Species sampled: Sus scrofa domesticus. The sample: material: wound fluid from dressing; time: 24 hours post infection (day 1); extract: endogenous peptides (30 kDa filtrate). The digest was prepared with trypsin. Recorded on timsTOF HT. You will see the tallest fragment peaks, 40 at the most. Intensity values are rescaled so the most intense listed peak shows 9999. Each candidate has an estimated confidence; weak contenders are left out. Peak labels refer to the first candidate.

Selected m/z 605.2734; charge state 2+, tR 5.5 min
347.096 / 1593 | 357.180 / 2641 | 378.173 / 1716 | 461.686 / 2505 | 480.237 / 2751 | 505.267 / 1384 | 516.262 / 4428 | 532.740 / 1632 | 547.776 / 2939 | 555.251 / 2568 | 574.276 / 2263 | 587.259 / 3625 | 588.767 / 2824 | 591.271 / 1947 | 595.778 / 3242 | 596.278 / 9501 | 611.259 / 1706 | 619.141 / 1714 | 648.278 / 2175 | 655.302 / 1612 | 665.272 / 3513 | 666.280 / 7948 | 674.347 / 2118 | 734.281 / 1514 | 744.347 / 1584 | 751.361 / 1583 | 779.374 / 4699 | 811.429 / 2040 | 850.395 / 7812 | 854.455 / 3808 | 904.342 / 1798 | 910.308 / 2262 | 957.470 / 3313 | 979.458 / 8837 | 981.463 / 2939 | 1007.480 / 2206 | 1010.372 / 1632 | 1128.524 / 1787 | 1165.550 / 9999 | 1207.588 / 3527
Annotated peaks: 666.28: y5; 779.37: y6; 850.40: y7; 979.46: y8; 957.47: b8; 648.28: y5-H2O; 596.28: precursor-H2O++
Candidate peptides:
  ETEALRQEM(ox)S - very high, 99%
Monoisotopic mass: 1208.5343 Da
Error: -1.7 ppm
Bond coverage: 5 of 9
Neutral mass: 1208.532 Da
Residues the ladder does not order: E1-T2, R6-E8, M9-S10